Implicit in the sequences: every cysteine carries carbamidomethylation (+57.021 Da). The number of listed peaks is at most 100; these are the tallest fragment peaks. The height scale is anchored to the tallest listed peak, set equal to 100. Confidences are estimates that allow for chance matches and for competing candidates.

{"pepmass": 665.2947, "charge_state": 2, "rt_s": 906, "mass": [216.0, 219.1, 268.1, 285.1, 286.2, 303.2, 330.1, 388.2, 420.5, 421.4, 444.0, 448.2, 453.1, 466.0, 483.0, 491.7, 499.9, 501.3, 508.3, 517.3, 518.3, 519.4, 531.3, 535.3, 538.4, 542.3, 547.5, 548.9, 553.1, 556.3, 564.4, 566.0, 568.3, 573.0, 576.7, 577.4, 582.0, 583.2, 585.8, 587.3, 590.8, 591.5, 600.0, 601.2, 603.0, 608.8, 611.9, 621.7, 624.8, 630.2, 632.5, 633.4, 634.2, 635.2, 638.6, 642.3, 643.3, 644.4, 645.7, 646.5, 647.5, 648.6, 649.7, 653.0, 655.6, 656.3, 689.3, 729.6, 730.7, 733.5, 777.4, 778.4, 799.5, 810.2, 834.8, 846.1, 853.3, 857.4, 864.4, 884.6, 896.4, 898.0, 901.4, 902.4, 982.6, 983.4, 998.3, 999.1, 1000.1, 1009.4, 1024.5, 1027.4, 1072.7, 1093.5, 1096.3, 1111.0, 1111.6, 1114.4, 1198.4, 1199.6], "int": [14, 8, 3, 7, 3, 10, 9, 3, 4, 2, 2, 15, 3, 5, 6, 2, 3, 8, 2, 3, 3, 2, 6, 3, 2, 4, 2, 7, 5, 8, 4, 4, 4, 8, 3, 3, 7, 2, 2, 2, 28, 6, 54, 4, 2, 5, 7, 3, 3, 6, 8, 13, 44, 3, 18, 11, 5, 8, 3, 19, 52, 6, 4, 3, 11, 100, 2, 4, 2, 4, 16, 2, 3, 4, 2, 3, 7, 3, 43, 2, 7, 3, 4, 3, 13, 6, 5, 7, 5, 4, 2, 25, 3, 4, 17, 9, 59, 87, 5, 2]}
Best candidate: SQSYSDGKEESL
Match confidence: 99%
Intensity explained: 52%
Cleavages seen: 8 of 11
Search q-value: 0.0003
Precursor neutral mass: 1328.575 Da
Peak labels:
- 219.1: y2
- 777.4: y7
- 864.4: y8
- 1027.4: y9
- 1114.4: y10
- 216.0: b2
- 303.2: b3
- 466.0: b4
- 553.1: b5
- 853.3: b8
- 982.6: b9
- 1111.6: b10
- 1198.4: b11
- 600.0: b11++
- 330.1: y3-H2O
- 1009.4: y9-H2O
- 1096.3: y10-H2O
- 285.1: b3-H2O
- 448.2: b4-H2O
- 535.3: b5-H2O
- 656.3: precursor-H2O++
- 778.4: y7 iso1
- 983.4: b9 iso1
- 1199.6: b11 iso1

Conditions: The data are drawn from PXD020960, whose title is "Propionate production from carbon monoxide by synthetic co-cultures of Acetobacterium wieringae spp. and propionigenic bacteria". The study covers Acetobacterium wieringae and Anaerotignum neopropionicum DSM 3847. Recorded for this sample: strain: Acetobacterium wieringae strain JM + Anaerotignum neopropionicum DSM 3847; material: cell pellet; treatment: carbon monoxide with 20 mM acetate; medium: basal medium with 1 mM formate, 0.1 g/L yeast extract, 20 mM acetate, CO/N2/CO2 (50:30:20) headspace; time: day 4; extract: SDS lysate, in-gel trypsin digest; fraction: gel slice 1. The protein sample was treated with trypsin for digestion. Fragmentation was carried out by CID, with LTQ Orbitrap as the instrument. Fragment tolerance: 0.5 m/z.